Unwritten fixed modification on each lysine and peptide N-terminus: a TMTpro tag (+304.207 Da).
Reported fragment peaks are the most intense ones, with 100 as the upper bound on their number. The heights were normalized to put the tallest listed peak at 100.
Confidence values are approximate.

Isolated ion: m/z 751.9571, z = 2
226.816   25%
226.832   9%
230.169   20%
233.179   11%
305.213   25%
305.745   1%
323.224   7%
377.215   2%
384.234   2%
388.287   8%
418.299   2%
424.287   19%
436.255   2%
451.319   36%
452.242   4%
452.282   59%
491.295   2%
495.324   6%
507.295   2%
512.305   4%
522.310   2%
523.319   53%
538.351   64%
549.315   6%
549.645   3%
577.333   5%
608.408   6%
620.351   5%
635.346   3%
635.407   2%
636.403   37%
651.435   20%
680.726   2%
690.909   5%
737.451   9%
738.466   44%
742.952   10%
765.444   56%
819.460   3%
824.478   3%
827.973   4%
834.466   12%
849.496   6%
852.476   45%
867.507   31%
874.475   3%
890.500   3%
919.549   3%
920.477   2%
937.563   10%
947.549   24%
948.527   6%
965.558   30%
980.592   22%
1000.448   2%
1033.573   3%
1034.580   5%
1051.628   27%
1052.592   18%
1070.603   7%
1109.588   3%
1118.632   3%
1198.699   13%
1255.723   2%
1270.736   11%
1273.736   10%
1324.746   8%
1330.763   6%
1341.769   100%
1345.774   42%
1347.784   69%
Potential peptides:
* FALESISK - near certain, 99%
Modifications: only the fixed ones
Molecular formula: C57[13C]14H117N11[15N]4O19
Precursor mass error: -0.3 ppm
Intensity explained: 61%
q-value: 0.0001
Order not shown by the fragments: none
Marked peaks: 451.32 is y1, 538.35 is y2, 651.44 is y3, 738.47 is y4, 867.51 is y5, 980.59 is y6, 1051.63 is y7, 452.28 is b1, 523.32 is b2, 636.40 is b3, 765.44 is b4, 852.48 is b5, 965.56 is b6, 1052.59 is b7, 849.50 is y5-H2O, 834.47 is b5-H2O, 947.55 is b6-H2O, 1034.58 is b7-H2O, 424.29 is a1, 495.32 is a2, 608.41 is a3, 737.45 is a4, 824.48 is a5, 937.56 is a6, 742.95 is parent-H2O^2+, 305.21 is whole tag

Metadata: For digestion, trypsin was used. Acquisition instrument: Orbitrap Fusion Lumos.